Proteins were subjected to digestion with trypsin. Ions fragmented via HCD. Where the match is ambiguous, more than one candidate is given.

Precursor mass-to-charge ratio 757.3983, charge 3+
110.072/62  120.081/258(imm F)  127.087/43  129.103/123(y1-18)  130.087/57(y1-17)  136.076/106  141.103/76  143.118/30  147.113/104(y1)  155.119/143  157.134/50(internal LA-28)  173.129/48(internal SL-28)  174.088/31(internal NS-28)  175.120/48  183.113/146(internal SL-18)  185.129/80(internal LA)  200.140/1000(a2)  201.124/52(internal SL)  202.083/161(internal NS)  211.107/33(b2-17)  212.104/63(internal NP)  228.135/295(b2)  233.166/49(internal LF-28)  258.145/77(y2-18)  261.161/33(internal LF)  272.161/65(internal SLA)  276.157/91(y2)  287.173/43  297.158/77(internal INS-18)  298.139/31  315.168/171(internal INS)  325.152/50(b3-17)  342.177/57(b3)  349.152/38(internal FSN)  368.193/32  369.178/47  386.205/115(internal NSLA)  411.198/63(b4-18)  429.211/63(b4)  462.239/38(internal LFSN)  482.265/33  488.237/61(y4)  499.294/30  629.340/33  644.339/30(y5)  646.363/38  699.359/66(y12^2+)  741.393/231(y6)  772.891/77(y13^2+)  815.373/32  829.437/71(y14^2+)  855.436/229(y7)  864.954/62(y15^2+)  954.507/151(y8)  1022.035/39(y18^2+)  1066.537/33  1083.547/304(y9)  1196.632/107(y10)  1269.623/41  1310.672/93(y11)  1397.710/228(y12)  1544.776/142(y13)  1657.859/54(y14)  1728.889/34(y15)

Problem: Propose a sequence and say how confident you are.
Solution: NINSLALFSNIEVNPRPDEK, 99%

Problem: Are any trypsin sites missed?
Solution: Zero missed sites.

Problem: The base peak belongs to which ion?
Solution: m/z 200.140: a2, the first 2 residues (NI), charge 1+, minus CO.

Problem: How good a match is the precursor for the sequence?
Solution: Calculated m/z 757.3974 implies an error of +1.2 ppm.

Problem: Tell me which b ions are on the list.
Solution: b2, b3 and b4.